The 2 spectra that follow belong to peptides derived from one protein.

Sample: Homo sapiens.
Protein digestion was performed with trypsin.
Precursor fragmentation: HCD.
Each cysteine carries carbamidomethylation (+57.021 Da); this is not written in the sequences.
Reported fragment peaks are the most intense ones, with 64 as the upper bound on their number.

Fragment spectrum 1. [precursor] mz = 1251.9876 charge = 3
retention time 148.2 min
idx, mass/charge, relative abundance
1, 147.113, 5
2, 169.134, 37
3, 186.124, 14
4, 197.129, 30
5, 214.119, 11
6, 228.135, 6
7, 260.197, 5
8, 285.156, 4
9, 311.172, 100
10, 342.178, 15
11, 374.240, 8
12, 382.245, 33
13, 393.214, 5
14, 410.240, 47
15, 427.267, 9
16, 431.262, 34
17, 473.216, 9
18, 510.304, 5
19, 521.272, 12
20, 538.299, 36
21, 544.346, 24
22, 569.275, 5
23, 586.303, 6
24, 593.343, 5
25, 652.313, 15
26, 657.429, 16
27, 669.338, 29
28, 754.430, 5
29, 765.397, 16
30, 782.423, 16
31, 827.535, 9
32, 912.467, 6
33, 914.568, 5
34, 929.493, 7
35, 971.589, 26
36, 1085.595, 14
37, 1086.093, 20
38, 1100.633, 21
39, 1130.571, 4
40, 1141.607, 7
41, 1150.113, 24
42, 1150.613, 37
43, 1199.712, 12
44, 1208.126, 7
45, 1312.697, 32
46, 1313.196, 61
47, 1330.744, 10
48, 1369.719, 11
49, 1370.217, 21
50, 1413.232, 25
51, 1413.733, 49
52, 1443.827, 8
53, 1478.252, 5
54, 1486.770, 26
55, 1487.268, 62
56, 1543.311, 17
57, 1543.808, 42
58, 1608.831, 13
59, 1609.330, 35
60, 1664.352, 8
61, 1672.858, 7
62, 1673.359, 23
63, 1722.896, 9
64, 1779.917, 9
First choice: PVNVQMLFSNPLDEPVRDCVLMVEGSGLLLGNLK (prob. 99%)
Identified fragments: b3+ (311.172) | y27++ iso1 (1487.268) | y24++ iso1 (1313.196) | y26++ iso1 (1413.733) | b4+ (410.240) | y28++ iso1 (1543.808) | a2+ (169.134) | y21++ iso1 (1150.613) | b5+ (538.299) | y29++ iso1 (1609.330) | y4+ (431.262) | a4+ (382.245) | y24++ (1312.697) | b2+ (197.129) | b6+ (669.338) | y27++ (1486.770) | y10+ (971.589) | y26++ (1413.232) | y5+ (544.346) | y21++ (1150.113) | y30++ iso1 (1673.359) | y11+ (1100.633) | y25++ iso1 (1370.217) | y20++ iso1 (1086.093) | y28++ (1543.311) | y6+ (657.429) | b7+ (782.423) | b7-NH3+ (765.397) | internal NVQ (342.178) | b6-NH3+ (652.313) | internal VN-CO (186.124) | y20++ (1085.595) | y29++ (1608.831) | b5-NH3+ (521.272) | y25++ (1369.719) | internal VN (214.119) | y13+ (1330.744) | y8+ (827.535) | internal NVQM (473.216) | y14+ (1443.827) | y30-NH3++ (1664.352) | y3+ (374.240) | y21-NH3++ (1141.607) | b8+ (929.493) | y30++ (1672.858) | b8-NH3+ (912.467) | internal VQ (228.135) | y9+ (914.568) | b4-NH3+ (393.214) | y27-NH3++ (1478.252) | y1+ (147.113) | y2+ (260.197) | a5+ (510.304) | a7+ (754.430) | internal LGN (285.156) | b10+ (1130.571)

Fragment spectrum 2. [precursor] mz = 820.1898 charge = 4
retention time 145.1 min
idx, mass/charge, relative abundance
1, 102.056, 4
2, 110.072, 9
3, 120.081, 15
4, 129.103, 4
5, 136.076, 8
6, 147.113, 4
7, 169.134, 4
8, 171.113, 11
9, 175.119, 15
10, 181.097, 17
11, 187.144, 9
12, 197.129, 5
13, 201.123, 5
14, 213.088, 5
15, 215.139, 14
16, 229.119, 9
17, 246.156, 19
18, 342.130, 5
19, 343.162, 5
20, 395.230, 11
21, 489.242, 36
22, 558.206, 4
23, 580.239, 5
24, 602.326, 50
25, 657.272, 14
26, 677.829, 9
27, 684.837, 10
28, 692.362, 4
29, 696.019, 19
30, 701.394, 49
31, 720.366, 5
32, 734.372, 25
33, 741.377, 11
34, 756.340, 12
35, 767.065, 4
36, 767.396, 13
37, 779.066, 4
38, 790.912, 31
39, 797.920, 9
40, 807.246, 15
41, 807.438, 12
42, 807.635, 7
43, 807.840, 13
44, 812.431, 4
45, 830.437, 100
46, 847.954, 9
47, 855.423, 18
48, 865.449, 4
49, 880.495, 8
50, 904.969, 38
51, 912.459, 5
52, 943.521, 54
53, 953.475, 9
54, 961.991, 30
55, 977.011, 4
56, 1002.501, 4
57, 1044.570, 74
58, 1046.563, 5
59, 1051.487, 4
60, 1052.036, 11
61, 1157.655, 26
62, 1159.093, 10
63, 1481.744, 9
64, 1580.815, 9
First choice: VPDESEVVVERDIILDNPTLTLEVLNEAR (prob. 99%)
Identified fragments: y7+ (830.437) | y9+ (1044.570) | y8+ (943.521) | y5+ (602.326) | y6+ (701.394) | b16++ (904.969) | y4+ (489.242) | b14++ (790.912) | b17++ (961.991) | y10+ (1157.655) | b13++ (734.372) | y2+ (246.156) | y1+ (175.119) | internal TL (215.139) | b6+ (657.272) | b7+ (756.340) | b19-H2O++ (1052.036) | b21-H2O++ (1159.093) | b12++ (677.829) | b17-NH3++ (953.475) | internal TL-CO (187.144) | internal EV (229.119) | b14+ (1580.815) | internal PD (213.088) | internal EV-CO (201.123) | internal LDN (343.162) | internal PDE (342.130) | b2+ (197.129) | internal PDESE (558.206) | y7-H2O+ (812.431) | a2+ (169.134) | imm. E (102.056)

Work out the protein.
Protein-glutamine gamma-glutamyltransferase E (TGM3, Q08188).

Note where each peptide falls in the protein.
VPDESEVVVERDIILDNPTLTLEVLNEAR (578-606), PVNVQMLFSNPLDEPVRDCVLMVEGSGLLLGNLK (610-643).

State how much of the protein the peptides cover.
They cover 63 of 693 residues (9%).